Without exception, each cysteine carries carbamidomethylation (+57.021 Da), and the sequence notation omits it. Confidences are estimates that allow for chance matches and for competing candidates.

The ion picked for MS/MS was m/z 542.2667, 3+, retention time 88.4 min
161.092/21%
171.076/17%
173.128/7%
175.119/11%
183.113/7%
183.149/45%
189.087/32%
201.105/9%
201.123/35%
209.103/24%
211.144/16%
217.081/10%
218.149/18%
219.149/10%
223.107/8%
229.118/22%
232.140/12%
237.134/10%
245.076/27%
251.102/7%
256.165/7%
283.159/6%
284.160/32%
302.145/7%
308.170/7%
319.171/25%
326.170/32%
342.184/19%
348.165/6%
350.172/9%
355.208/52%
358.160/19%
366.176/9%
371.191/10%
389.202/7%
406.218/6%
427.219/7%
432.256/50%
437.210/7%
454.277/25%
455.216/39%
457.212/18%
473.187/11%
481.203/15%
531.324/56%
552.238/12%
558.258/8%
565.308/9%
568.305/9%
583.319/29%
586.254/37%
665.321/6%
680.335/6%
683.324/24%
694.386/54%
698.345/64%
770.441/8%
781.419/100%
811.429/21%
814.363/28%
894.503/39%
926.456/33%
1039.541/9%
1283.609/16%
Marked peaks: 218.149 -> y2; 355.208 -> y3; 454.277 -> y4; 583.319 -> y5; 698.345 -> y6; 811.429 -> y7; 406.218 -> y7^2; 926.456 -> y8; 1039.541 -> y9; 1283.609 -> y11; 342.184 -> b3; 457.212 -> b4; 586.254 -> b5; 814.363 -> b7; 201.123 -> y2-17; 565.308 -> y5-18; 283.159 -> y5-18^2; 680.335 -> y6-18; 455.216 -> y8-17^2; 201.105 -> a2; 558.258 -> a5; 308.170 -> internal-VHA; 326.170 -> internal-PID; 348.165 -> internal-EVH-18; 358.160 -> internal-IDE; 366.176 -> internal-EVH; 437.210 -> internal-EVHA; 473.187 -> internal-DEID; 481.203 -> internal-DEVH; 683.324 -> internal-PIDEID
Best hit: MPIDEIDLDEVHAK
Probability: 98%
Mods: none; Molecular formula: C70H113N17O25S; Monoisotopic mass: 1623.7814 Da; Matched intensity: 46%; Backbone bonds with an ion: 10 of 13; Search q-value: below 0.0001; Protein match: Sulfotransferase family protein (SPO3318, Q5LN94); Taxon: Ruegeria pomeroyi; Observed mass: 1623.778 Da; Order not fixed by the main ion series: M1-I3, A13-K14

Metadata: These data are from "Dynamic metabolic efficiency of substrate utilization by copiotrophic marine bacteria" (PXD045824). The study's record names Alteromonas macleodii and Ruegeria pomeroyi DSS-3. Sample details: strain: DSS-3; material: cells; medium: acetate. Proteins were proteolysed with trypsin. Run on Orbitrap Fusion.